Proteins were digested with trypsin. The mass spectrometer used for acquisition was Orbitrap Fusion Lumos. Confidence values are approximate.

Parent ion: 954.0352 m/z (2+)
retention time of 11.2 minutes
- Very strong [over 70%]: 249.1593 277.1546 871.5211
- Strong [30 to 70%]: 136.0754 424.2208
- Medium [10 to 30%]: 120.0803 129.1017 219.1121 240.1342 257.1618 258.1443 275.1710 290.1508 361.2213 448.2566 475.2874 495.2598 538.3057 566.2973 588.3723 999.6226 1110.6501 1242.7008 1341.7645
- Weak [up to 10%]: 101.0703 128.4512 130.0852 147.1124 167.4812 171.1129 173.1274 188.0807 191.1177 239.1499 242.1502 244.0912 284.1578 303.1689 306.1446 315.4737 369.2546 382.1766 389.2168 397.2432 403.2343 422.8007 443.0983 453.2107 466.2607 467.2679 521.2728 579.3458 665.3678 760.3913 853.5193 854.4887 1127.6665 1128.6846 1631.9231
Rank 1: YIFAAVDQKPSVISLQK
Certainty: 99%
Precursor mass error: -0.3 ppm; Intensity explained: 82%; Backbone bonds with an ion: 12 of 16; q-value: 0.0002; Order not fixed by the main ion series: Y1-I2, P10-V12, S14-L15
Ion assignments:
871.52 → y8
277.15 → b2
249.16 → a2
424.22 → b3
136.08 → imm(Y)
1242.70 → y11
999.62 → y9
475.29 → y4
290.15 → FAA internal
219.11 → FA internal
258.14 → y2-NH3
129.10 → y1-H2O
1110.65 → y10-NH3
275.17 → y2
257.16 → y2-H2O
566.30 → b5
588.37 → y5
120.08 → imm(F)
495.26 → b4
538.31 → a5
1341.76 → y12
403.23 → IFAA internal
467.27 → a4
1127.67 → y10
244.09 → DQ internal
284.16 → PSV internal
853.52 → y8-H2O
242.15 → LQ internal
854.49 → y8-NH3
665.37 → b6
147.11 → y1
130.09 → y1-NH3
397.24 → PSVI internal
191.12 → FA-CO internal
389.22 → FAAV internal
171.11 → AV internal
101.07 → imm(Q)